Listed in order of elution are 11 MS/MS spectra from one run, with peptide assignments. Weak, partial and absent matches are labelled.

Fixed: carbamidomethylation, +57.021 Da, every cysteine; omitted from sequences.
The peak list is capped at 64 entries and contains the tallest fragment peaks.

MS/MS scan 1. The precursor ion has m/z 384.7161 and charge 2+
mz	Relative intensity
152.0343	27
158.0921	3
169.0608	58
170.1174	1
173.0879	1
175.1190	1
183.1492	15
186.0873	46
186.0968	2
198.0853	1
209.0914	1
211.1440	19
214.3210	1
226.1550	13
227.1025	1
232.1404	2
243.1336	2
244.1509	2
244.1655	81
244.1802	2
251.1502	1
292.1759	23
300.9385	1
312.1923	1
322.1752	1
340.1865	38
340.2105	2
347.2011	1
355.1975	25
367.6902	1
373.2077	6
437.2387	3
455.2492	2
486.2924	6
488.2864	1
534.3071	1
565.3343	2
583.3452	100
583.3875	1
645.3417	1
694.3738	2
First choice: GQPLEPK
Probability correct: 70%
Precursor neutral mass: 767.418 Da
Peaks accounted for: 244.1655 = y2 +PK, 373.2077 = y3 +E, 486.2924 = y4 +L, 583.3452 = y5 +P, 292.1759 = y5(2+), 186.0873 = b2 +GQ, 226.1550 = y2-H2O, 355.1975 = y3-H2O, 565.3343 = y5-H2O, 694.3738 = y6-NH3, 347.2011 = y6-H2O(2+), 169.0608 = b2-NH3, 158.0921 = a2, 183.1492 = int(PL-CO), 209.0914 = int(EP-H2O), 211.1440 = int(PL), 227.1025 = int(EP), 243.1336 = int(LE), 322.1752 = int(PLE-H2O), 340.1865 = int(PLE), 437.2387 = int(PLEP)

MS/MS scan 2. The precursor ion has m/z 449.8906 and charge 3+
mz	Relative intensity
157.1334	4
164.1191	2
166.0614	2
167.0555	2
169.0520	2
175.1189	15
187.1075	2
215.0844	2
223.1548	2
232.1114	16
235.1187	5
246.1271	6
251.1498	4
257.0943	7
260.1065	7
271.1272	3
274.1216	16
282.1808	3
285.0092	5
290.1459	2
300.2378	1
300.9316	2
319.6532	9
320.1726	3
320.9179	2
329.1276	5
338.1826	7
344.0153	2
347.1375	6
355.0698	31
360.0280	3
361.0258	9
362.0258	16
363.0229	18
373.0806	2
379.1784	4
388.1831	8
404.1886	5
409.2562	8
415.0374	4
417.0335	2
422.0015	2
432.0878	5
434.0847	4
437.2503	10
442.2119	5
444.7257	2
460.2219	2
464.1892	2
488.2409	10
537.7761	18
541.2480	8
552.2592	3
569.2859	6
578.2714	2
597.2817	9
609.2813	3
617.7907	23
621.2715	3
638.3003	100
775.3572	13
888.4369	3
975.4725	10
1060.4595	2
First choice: ICVSLHPHNDR
Probability correct: 99%
Mods: only the fixed ones; Calculated mass: 1346.6514 Da; Explained intensity: 68%; Precursor neutral mass: 1346.650 Da
Peaks accounted for: 175.1189 = y1 +R, 290.1459 = y2 +D, 404.1886 = y3 +N, 541.2480 = y4 +H, 271.1272 = y4(2+), 638.3003 = y5 +P, 319.6532 = y5(2+), 775.3572 = y6 +H, 388.1831 = y6(2+), 888.4369 = y7 +L, 444.7257 = y7(2+), 975.4725 = y8 +S, 488.2409 = y8(2+), 537.7761 = y9(2+) +V, 617.7907 = y10(2+) +C, 274.1216 = b2 +IC, 460.2219 = b4 +VS, 621.2715 = y5-NH3, 379.1784 = y6-H2O(2+), 609.2813 = y10-NH3(2+), 442.2119 = b4-H2O, 578.2714 = b10-H2O(2+), 246.1271 = a2, 187.1075 = int(VS), 223.1548 = int(LH-CO), 232.1114 = int(CV-CO), 235.1187 = int(HP), 251.1498 = int(LH), 260.1065 = int(CV), 320.1726 = int(SLH-H2O), 329.1276 = int(CVS-H2O), 338.1826 = int(SLH), 347.1375 = int(CVS), 437.2503 = int(VSLH), 464.1892 = int(PHND)

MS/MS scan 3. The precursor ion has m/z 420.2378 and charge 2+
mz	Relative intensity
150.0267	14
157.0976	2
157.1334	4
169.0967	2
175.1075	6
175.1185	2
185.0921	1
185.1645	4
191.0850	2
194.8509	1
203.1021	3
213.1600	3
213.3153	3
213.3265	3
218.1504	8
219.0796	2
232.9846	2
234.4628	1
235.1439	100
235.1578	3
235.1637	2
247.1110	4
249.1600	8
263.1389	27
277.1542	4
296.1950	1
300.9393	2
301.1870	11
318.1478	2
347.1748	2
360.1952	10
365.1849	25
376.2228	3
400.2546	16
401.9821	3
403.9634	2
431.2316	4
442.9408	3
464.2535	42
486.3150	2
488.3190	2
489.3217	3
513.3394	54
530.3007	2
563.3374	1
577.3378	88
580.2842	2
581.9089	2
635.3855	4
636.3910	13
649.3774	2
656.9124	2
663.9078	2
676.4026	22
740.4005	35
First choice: VYIVM(+15.99)AK
Probability correct: 80%
Precursor neutral mass: 838.461 Da
Peaks accounted for: 218.1504 = y2 +AK, 365.1849 = y3 +M(+15.99), 464.2535 = y4 +V, 577.3378 = y5 +I, 740.4005 = y6 +Y, 263.1389 = b2 +VY, 376.2228 = b3 +I, 301.1870 = y3-CH4SO, 347.1748 = y3-H2O, 400.2546 = y4-CH4SO, 513.3394 = y5-CH4SO, 676.4026 = y6-CH4SO, 235.1439 = a2, 185.1645 = int(IV-CO), 191.0850 = int(M(+15.99)A-CO), 213.1600 = int(IV), 219.0796 = int(M(+15.99)A), 247.1110 = int(VM(+15.99)), 249.1600 = int(YI-CO), 277.1542 = int(YI), 318.1478 = int(VM(+15.99)A), 360.1952 = int(IVM(+15.99)), 431.2316 = int(IVM(+15.99)A)

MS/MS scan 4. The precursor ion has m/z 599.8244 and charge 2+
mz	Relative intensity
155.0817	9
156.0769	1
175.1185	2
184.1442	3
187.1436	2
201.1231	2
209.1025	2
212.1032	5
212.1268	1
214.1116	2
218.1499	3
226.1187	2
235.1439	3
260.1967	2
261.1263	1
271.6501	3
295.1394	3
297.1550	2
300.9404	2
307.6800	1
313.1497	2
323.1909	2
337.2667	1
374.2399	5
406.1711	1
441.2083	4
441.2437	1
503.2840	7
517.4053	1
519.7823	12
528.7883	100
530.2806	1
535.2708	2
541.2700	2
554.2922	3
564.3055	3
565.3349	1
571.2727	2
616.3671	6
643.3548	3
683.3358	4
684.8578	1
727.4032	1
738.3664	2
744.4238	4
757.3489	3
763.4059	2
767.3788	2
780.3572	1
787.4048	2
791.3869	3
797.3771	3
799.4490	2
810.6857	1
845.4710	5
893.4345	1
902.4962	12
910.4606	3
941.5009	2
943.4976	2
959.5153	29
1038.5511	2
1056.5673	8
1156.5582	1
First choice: AAPGGTQIENLK
Probability correct: 99%
Mods: none; Calculated mass: 1197.6354 Da; Explained intensity: 73%; Precursor neutral mass: 1197.634 Da
Peaks accounted for: 260.1967 = y2 +LK, 374.2399 = y3 +N, 503.2840 = y4 +E, 616.3671 = y5 +I, 744.4238 = y6 +Q, 845.4710 = y7 +T, 902.4962 = y8 +G, 959.5153 = y9 +G, 1056.5673 = y10 +P, 528.7883 = y10(2+), 564.3055 = y11(2+) +A, 297.1550 = b4, 727.4032 = y6-NH3, 941.5009 = y9-H2O, 1038.5511 = y10-H2O, 519.7823 = y10-H2O(2+), 155.0817 = int(PG), 212.1032 = int(PGG), 226.1187 = int(APG), 313.1497 = int(PGGT), 441.2083 = int(PGGTQ), 554.2922 = int(PGGTQI)

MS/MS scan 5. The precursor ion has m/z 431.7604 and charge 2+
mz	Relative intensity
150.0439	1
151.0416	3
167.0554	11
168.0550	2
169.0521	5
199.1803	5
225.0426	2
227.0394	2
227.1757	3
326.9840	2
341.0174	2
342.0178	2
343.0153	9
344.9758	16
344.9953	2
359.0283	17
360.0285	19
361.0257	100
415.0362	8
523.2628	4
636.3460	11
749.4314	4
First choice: none found
Precursor neutral mass: 861.506 Da

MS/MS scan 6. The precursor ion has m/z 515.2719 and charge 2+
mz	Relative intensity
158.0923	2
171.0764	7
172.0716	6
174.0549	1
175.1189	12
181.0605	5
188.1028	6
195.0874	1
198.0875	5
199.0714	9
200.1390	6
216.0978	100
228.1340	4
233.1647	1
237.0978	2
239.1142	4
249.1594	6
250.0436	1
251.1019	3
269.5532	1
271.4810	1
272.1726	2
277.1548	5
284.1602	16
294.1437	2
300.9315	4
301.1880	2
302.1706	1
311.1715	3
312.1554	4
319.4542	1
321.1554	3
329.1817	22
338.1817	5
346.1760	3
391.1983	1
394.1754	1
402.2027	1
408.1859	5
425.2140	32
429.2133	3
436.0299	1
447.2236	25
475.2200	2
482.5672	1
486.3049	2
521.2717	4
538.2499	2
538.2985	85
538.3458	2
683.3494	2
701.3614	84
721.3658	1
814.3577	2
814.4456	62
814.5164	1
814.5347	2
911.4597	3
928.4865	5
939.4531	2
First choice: TNLYISYR
Probability correct: 99%
Mods: none; Calculated mass: 1028.5291 Da; Explained intensity: 81%; Precursor neutral mass: 1028.529 Da
Peaks accounted for: 175.1189 = y1 +R, 338.1817 = y2 +Y, 425.2140 = y3 +S, 538.2985 = y4 +I, 701.3614 = y5 +Y, 814.4456 = y6 +L, 928.4865 = y7 +N, 216.0978 = b2 +TN, 329.1817 = b3 +L, 158.0923 = y1-NH3, 321.1554 = y2-NH3, 408.1859 = y3-NH3, 521.2717 = y4-NH3, 683.3494 = y5-H2O, 911.4597 = y7-NH3, 198.0875 = b2-H2O, 199.0714 = b2-NH3, 311.1715 = b3-H2O, 312.1554 = b3-NH3, 475.2200 = b4-NH3, 188.1028 = a2, 301.1880 = a3, 200.1390 = int(NL-CO), 228.1340 = int(NL), 249.1594 = int(LY-CO), 251.1019 = int(SY), 277.1548 = int(LY), 391.1983 = int(NLY)

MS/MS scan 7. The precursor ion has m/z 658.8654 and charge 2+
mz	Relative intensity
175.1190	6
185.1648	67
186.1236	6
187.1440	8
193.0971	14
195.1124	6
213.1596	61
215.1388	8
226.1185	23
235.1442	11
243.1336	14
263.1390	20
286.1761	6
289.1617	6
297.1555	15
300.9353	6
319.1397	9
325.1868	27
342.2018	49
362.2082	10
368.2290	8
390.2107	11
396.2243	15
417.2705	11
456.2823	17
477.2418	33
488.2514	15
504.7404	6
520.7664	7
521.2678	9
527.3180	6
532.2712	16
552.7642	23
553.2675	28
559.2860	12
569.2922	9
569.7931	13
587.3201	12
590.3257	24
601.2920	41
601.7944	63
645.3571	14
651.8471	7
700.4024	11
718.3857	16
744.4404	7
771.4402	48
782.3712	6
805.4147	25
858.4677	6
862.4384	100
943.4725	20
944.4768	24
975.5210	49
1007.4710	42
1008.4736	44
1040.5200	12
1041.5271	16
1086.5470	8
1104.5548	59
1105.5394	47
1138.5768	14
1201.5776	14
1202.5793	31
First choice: VLELGSQLSTGGR
Probability correct: 99%
Mods: none; Calculated mass: 1315.7096 Da; Explained intensity: 38%; Precursor neutral mass: 1315.716 Da
Peaks accounted for: 175.1190 = y1 +R, 289.1617 = y3 +GG, 390.2107 = y4 +T, 477.2418 = y5 +S, 590.3257 = y6 +L, 718.3857 = y7 +Q, 805.4147 = y8 +S, 862.4384 = y9 +G, 975.5210 = y10 +L, 1104.5548 = y11 +E, 213.1596 = b2 +VL, 342.2018 = b3 +E, 1086.5470 = y11-H2O, 185.1648 = a2
Apparently also in the isolation window: APQVYVLPPPEEEM(+15.99)TKK [z=3] - 297.1555 = b3, 396.2243 = b4, 559.2860 = b5, 771.4402 = b7, 1007.4710 = y8, 1201.5776 = y10

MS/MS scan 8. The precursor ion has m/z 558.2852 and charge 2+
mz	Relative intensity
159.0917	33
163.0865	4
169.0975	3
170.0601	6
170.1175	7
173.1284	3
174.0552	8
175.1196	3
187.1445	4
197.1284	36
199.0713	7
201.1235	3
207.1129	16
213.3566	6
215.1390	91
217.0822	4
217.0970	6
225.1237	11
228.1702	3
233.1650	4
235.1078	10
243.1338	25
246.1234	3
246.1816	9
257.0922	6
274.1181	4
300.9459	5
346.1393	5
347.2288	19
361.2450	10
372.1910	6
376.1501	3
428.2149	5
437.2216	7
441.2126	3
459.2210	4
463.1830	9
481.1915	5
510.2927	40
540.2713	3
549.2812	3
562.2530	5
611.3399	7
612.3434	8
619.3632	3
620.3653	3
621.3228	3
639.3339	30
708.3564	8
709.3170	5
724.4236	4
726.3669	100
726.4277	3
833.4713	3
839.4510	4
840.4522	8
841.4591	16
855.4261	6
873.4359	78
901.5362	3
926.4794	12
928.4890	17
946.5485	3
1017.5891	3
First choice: ELFSEYTVK
Probability correct: 98%
Mods: none; Calculated mass: 1114.5546 Da; Explained intensity: 65%; Precursor neutral mass: 1114.556 Da
Peaks accounted for: 246.1816 = y2 +VK, 347.2288 = y3 +T, 510.2927 = y4 +Y, 639.3339 = y5 +E, 726.3669 = y6 +S, 873.4359 = y7 +F, 437.2216 = y7(2+), 243.1338 = b2 +EL, 228.1702 = y2-H2O, 621.3228 = y5-H2O, 708.3564 = y6-H2O, 855.4261 = y7-H2O, 428.2149 = y7-H2O(2+), 225.1237 = b2-H2O, 372.1910 = b3-H2O, 459.2210 = b4-H2O, 215.1390 = a2, 549.2812 = parent-H2O(2+), 173.1284 = int(TV-CO), 199.0713 = int(SE-H2O), 201.1235 = int(TV), 207.1129 = int(FS-CO), 217.0822 = int(SE), 217.0970 = int(FS-H2O), 235.1078 = int(FS), 481.1915 = int(SEYT)

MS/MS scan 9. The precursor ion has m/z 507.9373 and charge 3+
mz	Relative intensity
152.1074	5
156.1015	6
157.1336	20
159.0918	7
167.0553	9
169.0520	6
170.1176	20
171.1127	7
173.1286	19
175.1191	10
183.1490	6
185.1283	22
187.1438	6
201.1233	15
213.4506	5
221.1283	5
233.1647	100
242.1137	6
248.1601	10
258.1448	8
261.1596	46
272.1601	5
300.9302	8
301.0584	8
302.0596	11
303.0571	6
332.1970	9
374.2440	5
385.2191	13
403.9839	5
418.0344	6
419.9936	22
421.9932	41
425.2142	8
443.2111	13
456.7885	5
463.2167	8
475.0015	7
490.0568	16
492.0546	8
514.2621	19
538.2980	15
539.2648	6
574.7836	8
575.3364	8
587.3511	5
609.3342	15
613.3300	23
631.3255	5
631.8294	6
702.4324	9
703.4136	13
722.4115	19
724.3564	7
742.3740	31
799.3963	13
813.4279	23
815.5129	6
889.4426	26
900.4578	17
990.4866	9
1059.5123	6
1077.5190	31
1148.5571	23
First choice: IFLASTFEVEHTK
Probability correct: 99%
Mods: none; Calculated mass: 1520.7875 Da; Explained intensity: 49%; Precursor neutral mass: 1520.790 Da
Peaks accounted for: 248.1601 = y2 +TK, 385.2191 = y3 +H, 514.2621 = y4 +E, 613.3300 = y5 +V, 742.3740 = y6 +E, 889.4426 = y7 +F, 990.4866 = y8 +T, 1077.5190 = y9 +S, 539.2648 = y9(2+), 1148.5571 = y10 +A, 574.7836 = y10(2+), 631.3255 = y11(2+) +L, 261.1596 = b2 +IF, 374.2440 = b3 +L, 724.3564 = y6-H2O, 1059.5123 = y9-H2O, 233.1647 = a2, 157.1336 = int(LA-CO), 185.1283 = int(LA), 272.1601 = int(LAS), 332.1970 = int(FLA), 631.8294 = y11(2+) 13C
Apparently also in the isolation window: LSGFALYSR [z=2] - 175.1191 = y1, 201.1233 = b2, 258.1448 = b3, 425.2142 = y3, 538.2980 = y4, 609.3342 = y5, 813.4279 = y7, 900.4578 = y8

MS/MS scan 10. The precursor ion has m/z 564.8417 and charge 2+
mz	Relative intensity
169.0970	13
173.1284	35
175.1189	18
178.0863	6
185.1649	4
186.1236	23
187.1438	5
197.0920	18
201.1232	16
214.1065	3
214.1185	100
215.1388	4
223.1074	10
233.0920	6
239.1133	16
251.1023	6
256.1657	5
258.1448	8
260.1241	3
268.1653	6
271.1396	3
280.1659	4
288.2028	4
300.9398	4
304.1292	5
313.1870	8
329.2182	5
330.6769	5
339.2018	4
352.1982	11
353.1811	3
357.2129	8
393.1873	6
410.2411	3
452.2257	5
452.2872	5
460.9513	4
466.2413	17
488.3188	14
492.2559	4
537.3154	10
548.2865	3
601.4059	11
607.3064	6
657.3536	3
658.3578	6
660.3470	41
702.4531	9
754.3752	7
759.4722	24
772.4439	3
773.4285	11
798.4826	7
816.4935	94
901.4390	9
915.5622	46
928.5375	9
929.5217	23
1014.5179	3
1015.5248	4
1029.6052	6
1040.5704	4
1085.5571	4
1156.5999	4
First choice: VNVGGTISLLR
Probability correct: 99%
Mods: none; Calculated mass: 1127.6663 Da; Explained intensity: 59%; Precursor neutral mass: 1127.669 Da
Peaks accounted for: 175.1189 = y1 +R, 288.2028 = y2 +L, 488.3188 = y4 +SL, 601.4059 = y5 +I, 702.4531 = y6 +T, 759.4722 = y7 +G, 816.4935 = y8 +G, 915.5622 = y9 +V, 1029.6052 = y10 +N, 214.1185 = b2 +VN, 313.1870 = b3 +V, 798.4826 = y8-H2O, 197.0920 = b2-NH3, 352.1982 = b4-H2O, 353.1811 = b4-NH3, 186.1236 = a2, 173.1284 = int(IS-CO), 187.1438 = int(TI-CO), 201.1232 = int(IS), 215.1388 = int(TI), 271.1396 = int(NVG)
Apparently also in the isolation window: YSATIAALFFGHTHR [z=3] - 251.1023 = b2, 607.3064 = b6, 754.3752 = y6, 901.4390 = y7, 1085.5571 = y9, 1156.5999 = y10

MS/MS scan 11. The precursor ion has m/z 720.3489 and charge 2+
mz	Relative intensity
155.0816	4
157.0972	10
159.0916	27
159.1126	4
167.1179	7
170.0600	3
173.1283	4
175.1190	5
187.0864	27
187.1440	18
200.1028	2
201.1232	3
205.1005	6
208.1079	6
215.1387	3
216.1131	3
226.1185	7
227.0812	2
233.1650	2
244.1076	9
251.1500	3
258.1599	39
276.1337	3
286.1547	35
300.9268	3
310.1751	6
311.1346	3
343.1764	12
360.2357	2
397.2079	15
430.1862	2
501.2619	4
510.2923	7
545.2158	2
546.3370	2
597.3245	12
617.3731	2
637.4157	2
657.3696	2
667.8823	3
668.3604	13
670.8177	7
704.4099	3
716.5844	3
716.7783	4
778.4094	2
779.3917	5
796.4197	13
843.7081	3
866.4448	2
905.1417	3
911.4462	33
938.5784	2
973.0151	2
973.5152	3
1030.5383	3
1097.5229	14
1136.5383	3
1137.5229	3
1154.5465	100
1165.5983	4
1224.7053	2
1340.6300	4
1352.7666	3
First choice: VWGWDQASLSYK
Probability correct: 99%
Mods: none; Calculated mass: 1438.6881 Da; Explained intensity: 69%; Precursor neutral mass: 1438.683 Da
Peaks accounted for: 310.1751 = y2 +YK, 397.2079 = y3 +S, 510.2923 = y4 +L, 597.3245 = y5 +S, 668.3604 = y6 +A, 796.4197 = y7 +Q, 911.4462 = y8 +D, 1097.5229 = y9 +W, 1154.5465 = y10 +G, 1340.6300 = y11 +W, 670.8177 = y11(2+), 286.1547 = b2 +VW, 343.1764 = b3 +G, 778.4094 = y7-H2O, 779.3917 = y7-NH3, 1136.5383 = y10-H2O, 1137.5229 = y10-NH3, 258.1599 = a2, 173.1283 = int(SL-CO), 200.1028 = int(QA), 201.1232 = int(SL), 216.1131 = int(WG-CO), 244.1076 = int(WG), 430.1862 = int(WGW), 545.2158 = int(WGWD), 159.0916 = Imm-W

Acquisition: Mycelia grown in YEPD, lysed in urea buffer, TCA/acetone precipitated, trypsin digested, high-pH reverse-phase fractionated, anti-lactyllysine immunoaffinity enriched; nanoLC C18 reversed-phase, Q Exactive Orbitrap data-dependent MS/MS. Sample details: organism: Botrytis cinerea; strain: B05.10; material: mycelium; genotype: wild type; medium: YEPD; extract: anti-lactyllysine enriched tryptic peptides. Digestion enzyme: trypsin. The spectra come from Q Exactive HF, and fragmentation was by HCD.